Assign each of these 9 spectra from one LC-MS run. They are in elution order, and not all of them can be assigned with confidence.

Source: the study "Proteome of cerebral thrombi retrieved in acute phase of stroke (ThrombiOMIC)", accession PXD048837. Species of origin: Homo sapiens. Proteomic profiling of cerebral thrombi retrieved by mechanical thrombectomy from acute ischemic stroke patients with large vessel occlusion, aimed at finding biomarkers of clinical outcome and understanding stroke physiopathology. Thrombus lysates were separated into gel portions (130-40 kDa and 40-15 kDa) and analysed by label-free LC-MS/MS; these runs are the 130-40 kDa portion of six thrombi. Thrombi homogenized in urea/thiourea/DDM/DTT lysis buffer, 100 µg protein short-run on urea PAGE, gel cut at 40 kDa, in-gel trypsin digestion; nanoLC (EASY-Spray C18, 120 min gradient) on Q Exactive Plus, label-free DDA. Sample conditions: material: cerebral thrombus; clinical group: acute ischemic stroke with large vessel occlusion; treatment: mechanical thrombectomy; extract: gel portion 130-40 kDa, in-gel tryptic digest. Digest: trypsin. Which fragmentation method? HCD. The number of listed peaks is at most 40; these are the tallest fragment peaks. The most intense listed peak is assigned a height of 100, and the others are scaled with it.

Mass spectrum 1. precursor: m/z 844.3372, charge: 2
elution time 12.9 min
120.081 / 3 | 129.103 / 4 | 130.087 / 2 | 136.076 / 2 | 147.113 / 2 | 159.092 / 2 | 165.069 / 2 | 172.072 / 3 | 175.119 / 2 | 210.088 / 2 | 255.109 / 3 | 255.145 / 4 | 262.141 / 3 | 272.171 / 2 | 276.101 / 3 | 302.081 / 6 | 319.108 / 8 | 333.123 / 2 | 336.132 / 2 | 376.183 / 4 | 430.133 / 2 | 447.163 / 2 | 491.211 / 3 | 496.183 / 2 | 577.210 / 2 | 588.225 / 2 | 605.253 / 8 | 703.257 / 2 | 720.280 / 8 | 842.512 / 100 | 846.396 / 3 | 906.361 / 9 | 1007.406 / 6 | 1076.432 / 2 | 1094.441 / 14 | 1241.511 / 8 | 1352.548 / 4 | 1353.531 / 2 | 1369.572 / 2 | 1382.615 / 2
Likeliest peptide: NGM[+15.9949]QFSTWDNDNDK (prob. 0.99)
Share of listed intensity explained: 47%
Ion assignments:
ion	m/z
y9	1094.441
y7	906.361
y6	720.280
b3	319.108
y5	605.253
y10	1241.511
y8	1007.406
b3-NH3	302.081
y3	376.183
y11-NH3	1352.548
y1-H2O	129.103
Imm-F	120.081
y4	491.211
y2	262.141
b3-CH4SO	255.109
b2	172.072
internal M[+15.9949]Q	276.101
y1	147.113
y5-NH3	588.225
b4	447.163
y1-NH3	130.087
y11	1369.572
internal GM[+15.9949]Q	333.123
Imm-W	159.092
b5-NH3	577.210
y9-H2O	1076.432
y6-NH3	703.257

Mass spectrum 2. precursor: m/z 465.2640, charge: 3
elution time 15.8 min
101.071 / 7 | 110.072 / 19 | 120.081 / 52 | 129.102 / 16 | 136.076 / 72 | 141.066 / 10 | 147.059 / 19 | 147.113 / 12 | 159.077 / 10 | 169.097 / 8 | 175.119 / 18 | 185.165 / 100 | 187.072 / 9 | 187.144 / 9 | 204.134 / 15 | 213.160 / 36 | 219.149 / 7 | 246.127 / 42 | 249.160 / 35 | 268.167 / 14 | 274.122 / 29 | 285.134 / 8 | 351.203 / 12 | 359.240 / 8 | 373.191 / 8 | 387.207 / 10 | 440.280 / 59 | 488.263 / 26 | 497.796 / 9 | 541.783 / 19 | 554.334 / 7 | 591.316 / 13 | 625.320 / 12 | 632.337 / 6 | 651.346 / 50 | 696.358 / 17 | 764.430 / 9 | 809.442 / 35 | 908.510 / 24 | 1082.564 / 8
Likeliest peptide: VLVC[+71.0371]VLAHHFGK (prob. 0.99)
Share of listed intensity explained: 58%
Ion assignments:
ion	m/z
a2	185.165
Imm-F	120.081
internal VC[+71.0371]-CO	246.127
b2	213.160
y7	809.442
internal VC[+71.0371]	274.122
y4	488.263
y8	908.510
y9++	541.783
Imm-H	110.072
y6	696.358
y1-H2O	129.102
y2	204.134
y10++	591.316
y5	625.320
y1	147.113
y3	351.203
internal LVC[+71.0371]	387.207
y9	1082.564
internal VC[+71.0371]V	373.191
internal HF	285.134

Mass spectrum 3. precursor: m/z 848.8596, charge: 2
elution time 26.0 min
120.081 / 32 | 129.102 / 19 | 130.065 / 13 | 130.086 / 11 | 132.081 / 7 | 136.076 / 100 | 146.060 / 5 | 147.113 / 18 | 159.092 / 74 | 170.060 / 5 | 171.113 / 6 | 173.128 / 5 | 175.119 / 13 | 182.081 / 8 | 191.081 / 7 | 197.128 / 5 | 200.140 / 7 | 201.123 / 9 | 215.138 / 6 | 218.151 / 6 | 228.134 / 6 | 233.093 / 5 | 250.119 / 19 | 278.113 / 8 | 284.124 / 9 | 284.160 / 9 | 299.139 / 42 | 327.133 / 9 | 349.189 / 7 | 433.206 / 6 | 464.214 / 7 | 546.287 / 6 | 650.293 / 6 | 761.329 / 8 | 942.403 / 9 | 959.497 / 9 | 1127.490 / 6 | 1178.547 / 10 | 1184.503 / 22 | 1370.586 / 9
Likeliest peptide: YYWGGQYT[+27.9949]WDMAK (prob. 0.90)
Share of listed intensity explained: 65%
Ion assignments:
ion	m/z
Imm-Y	136.076
Imm-W	159.092
a2	299.139
y10	1184.503
y1-H2O	129.102
y1	147.113
y1-NH3	130.086
y2-NH3	201.123
y11	1370.586
y7	942.403
b2	327.133
y6-H2O	761.329
y2-H2O	200.140
y4	464.214
y3	349.189
y5	650.293
y2	218.151
y9	1127.490

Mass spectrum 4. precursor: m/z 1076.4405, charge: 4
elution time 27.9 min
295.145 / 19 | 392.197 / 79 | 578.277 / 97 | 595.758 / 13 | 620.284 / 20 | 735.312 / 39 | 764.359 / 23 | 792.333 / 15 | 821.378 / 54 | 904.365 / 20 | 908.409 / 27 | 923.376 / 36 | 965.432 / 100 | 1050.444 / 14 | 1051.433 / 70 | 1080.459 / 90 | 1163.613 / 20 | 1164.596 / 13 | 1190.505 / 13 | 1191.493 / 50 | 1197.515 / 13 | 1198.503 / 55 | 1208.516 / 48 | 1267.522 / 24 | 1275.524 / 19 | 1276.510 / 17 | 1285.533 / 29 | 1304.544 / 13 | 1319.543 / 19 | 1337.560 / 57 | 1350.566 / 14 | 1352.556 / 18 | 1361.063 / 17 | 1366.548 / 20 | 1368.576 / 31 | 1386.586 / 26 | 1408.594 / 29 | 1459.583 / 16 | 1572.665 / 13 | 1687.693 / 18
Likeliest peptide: FFTSHN[+0.9840]GMQFSTWDNDNDKFEGNC[+71.0371]AEQDGSGWWMNK (prob. 0.98)
Share of listed intensity explained: 86%
Ion assignments:
ion	m/z
y8	965.432
y4	578.277
y9	1080.459
y3	392.197
b9	1051.433
y11	1337.560
b10	1198.503
y6	821.378
y10-NH3	1191.493
y10	1208.516
b6	735.312
b8	923.376
b12-H2O	1368.576
y12	1408.594
b11	1285.533
y7	908.409
b12	1386.586
b11-H2O	1267.522
y5	764.359
b5	620.284
y11-H2O	1319.543
b2	295.145
b21++	1275.524
b14	1687.693
b23++	1361.063
b7	792.333
y10-H2O	1190.505
y10-H2O++	595.758
b13	1572.665

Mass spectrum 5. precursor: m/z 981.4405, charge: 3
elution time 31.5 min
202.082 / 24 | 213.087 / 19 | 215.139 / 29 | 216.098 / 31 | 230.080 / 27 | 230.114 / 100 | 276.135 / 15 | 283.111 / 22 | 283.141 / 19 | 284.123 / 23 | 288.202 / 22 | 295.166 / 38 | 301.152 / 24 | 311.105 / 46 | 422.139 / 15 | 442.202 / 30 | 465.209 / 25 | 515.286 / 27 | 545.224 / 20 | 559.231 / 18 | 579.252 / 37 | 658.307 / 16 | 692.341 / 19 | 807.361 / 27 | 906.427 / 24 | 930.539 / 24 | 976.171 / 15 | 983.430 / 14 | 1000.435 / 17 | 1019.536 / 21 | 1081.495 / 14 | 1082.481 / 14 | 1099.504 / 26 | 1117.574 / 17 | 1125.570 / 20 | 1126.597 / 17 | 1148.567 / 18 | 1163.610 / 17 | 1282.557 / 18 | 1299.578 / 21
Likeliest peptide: NSVDELNNNVEAVSQTSSSSFQYM[+15.9949]YL (prob. 0.90)
Share of listed intensity explained: 31%
Ion assignments:
ion	m/z
y2	295.166
y3	442.202
b10	1099.504
b3	301.152
b2	202.082
b3-NH3	284.123
b12	1299.578
b5	545.224
b3-H2O	283.141
b12-NH3	1282.557
b9	1000.435
b6	658.307
b10-H2O	1081.495
b10-NH3	1082.481

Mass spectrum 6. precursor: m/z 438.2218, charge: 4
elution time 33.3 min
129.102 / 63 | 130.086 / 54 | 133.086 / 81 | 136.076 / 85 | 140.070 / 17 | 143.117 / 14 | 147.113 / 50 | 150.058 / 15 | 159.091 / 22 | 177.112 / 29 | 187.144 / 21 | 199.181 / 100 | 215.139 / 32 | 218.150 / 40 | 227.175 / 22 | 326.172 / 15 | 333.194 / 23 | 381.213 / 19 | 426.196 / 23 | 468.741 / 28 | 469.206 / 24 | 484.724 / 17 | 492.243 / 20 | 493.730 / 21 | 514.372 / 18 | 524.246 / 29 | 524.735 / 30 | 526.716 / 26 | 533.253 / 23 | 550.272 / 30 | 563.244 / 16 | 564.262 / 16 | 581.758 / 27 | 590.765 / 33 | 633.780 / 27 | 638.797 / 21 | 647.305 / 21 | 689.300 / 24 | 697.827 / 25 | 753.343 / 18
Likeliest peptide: LLETIDQLYLEYAK with a calcium ion in place of two protons (+37.947 Da) (unlocalised) (prob. 0.90)
Ion assignments:
ion	m/z
a2	199.181
Imm-Y	136.076
y1-H2O	129.102
y1-NH3	130.086
y1	147.113
y2	218.150
y9++	590.765
internal TI	215.139
y9-H2O++	581.758
y11++	697.827
b2	227.175
internal TI-CO	187.144
y10++	647.305
y10-NH3++	638.797
y4-H2O	492.243
y3	381.213
y12-H2O++	753.343

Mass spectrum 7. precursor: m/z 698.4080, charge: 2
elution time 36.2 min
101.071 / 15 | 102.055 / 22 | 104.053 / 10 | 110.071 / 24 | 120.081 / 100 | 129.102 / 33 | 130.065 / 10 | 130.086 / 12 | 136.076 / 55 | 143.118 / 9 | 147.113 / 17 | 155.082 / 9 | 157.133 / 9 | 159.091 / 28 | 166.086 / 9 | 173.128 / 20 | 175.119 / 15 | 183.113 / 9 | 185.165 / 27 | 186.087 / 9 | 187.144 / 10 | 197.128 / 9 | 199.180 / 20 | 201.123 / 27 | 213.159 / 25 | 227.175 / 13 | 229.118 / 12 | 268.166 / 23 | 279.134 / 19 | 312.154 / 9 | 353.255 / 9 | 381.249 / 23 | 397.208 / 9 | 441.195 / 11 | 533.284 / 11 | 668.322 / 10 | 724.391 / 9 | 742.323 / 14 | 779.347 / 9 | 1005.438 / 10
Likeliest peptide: VIAPVDEVQISIL (prob. 0.55)
Ion assignments:
ion	m/z
a2	185.165
b2	213.159
b4	381.249
Imm-E	102.055
Imm-Q	101.071
y2-H2O	227.175
b7	724.391
a4	353.255

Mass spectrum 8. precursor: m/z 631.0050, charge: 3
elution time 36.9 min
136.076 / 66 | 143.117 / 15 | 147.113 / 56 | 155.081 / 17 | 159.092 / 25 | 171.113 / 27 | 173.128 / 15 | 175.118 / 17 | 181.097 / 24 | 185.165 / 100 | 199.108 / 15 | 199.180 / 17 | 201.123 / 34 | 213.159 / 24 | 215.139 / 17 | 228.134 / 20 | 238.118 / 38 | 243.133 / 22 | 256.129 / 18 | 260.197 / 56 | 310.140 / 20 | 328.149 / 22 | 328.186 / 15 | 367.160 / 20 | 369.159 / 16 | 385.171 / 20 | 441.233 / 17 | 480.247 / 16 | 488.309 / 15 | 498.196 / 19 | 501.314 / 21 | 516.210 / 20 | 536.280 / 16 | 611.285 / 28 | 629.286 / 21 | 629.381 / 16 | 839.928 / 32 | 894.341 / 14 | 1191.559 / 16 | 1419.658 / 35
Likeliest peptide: IVDLGDNLEDALILDIK plus a sodium ion in place of a proton (+21.982 Da), site not determined (prob. 0.40)
Ion assignments:
ion	m/z
a2	185.165
y1	147.113
y2	260.197
y15++	839.928
b2	213.159
y4	488.309
b3	328.186

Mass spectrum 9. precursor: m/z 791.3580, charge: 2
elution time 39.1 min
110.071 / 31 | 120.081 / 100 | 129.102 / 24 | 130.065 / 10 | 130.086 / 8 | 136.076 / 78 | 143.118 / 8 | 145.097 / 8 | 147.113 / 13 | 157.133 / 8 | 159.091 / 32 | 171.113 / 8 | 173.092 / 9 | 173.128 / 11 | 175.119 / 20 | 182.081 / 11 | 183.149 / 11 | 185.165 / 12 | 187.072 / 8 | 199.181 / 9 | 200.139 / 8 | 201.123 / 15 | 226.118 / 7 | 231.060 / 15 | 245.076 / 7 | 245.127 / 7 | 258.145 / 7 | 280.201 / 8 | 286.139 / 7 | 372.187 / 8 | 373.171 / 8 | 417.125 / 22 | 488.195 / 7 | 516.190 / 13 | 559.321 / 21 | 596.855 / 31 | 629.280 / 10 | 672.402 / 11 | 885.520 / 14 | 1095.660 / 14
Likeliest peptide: DDEGVLVGSWDNIY (prob. 0.80)
Ion assignments:
ion	m/z
Imm-Y	136.076
Imm-W	159.091
b4	417.125
b2	231.060
b5	516.190
y1	182.081
b6	629.280
internal EGV	286.139
a5	488.195